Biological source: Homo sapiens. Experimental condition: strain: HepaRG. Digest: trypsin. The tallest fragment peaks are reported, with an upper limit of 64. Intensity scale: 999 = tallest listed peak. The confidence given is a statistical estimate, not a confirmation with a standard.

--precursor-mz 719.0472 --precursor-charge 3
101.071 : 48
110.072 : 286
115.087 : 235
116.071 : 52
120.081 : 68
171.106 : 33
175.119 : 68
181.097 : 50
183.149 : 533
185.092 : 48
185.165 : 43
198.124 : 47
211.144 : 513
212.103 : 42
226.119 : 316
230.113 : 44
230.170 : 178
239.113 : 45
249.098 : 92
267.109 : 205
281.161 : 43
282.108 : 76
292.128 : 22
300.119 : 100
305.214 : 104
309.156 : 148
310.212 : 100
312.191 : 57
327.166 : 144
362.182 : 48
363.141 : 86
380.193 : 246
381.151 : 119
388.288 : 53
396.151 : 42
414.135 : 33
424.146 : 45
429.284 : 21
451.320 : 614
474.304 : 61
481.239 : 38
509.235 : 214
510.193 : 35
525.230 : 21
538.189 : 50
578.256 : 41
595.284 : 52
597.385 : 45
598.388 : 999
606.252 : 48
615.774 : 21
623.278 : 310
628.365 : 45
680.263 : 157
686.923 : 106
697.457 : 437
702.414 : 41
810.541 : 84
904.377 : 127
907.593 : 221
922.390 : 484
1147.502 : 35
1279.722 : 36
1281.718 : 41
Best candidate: LEHENPSDPQTPLVFK[TMTpro]
Confidence in the match: near certain
Share of listed intensity explained: 83% | Protein: Presequence protease, mitochondrial (PITRM1, Q5JRX3) | Position in protein: 184-199 | Residues whose order the peaks leave open: L1-H3, P6-D8, P9-Q10
Identified fragments:
* 598.388 = y2
* 451.320 = y1
* 183.149 = int(PL-CO)
* 211.144 = int(PL)
* 922.390 = b8
* 697.457 = y3
* 226.119 = int(PQ)
* 623.278 = b5
* 110.072 = imm. H
* 380.193 = b3
* 907.593 = y5
* 509.235 = b4
* 267.109 = int(EH)
* 309.156 = int(PQT-H2O)
* 327.166 = int(PQT)
* 904.377 = b8-H2O
* 381.151 = int(HEN)
* 305.214 = cleaved tag
* 300.119 = int(PSD)
* 310.212 = int(PLV)
* 249.098 = int(EH-H2O)
* 363.141 = int(HEN-H2O)
* 810.541 = y4
* 282.108 = int(PSD-H2O)
* 120.081 = imm. F
* 312.191 = int(TPL)
* 595.284 = a5
* 606.252 = b5-NH3
* 185.092 = int(PS)
* 362.182 = b3-H2O
* 101.071 = imm. Q
* 198.124 = int(PQ-CO)
* 239.113 = int(EH-CO)
* 230.113 = int(QT)
* 212.103 = int(NP)
* 396.151 = int(EHE)
* 481.239 = a4
* 1147.502 = b10
* 510.193 = int(EHEN)
* 615.774 = b11-H2O^2
* 525.230 = int(PSDPQ)